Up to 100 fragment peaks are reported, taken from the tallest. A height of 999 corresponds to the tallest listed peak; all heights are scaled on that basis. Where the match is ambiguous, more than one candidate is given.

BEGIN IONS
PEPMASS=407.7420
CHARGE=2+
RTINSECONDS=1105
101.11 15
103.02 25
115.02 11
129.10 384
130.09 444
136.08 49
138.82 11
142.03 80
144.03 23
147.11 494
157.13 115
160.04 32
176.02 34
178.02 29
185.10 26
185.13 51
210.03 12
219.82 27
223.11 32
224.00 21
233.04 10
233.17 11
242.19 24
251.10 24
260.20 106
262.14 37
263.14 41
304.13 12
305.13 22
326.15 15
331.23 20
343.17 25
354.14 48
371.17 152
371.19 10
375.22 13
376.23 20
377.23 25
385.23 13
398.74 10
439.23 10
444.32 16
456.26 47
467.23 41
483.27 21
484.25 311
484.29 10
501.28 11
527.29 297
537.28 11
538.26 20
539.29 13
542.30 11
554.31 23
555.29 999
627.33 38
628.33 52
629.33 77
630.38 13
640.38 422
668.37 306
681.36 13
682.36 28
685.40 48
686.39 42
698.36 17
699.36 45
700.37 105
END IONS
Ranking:
1. [+27.9949]-RGEIAIK - moderate, 75%
Observed mass: 813.469 Da
Labelled peaks: immonium K 101.11, y1-H2O+ 129.10, y1-NH3+ 130.09, y1+ 147.11, internal-IA-CO 157.13, b1+ 185.10, internal-IA 185.13, y2-H2O+ 242.19, y2+ 260.20, y3+ 331.23, a3+ 343.17, b3-NH3+ 354.14, b3+ 371.17, internal-GEIA 371.19, precursor-H2O++ 398.74, y4+ 444.32, a4+ 456.26, b4-NH3+ 467.23, b4+ 484.25, a5+ 527.29, b5-H2O+ 537.28, b5-NH3+ 538.26, b5+ 555.29, y6+ 630.38, a6+ 640.38, b6+ 668.37

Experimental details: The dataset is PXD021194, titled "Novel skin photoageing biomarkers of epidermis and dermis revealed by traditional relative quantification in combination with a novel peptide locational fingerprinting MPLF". Sampled organism(s): Homo sapiens. Experimental condition: material: skin epidermis. Protease: trypsin. The mass spectrometer used was Q Exactive, with HCD as the fragmentation method.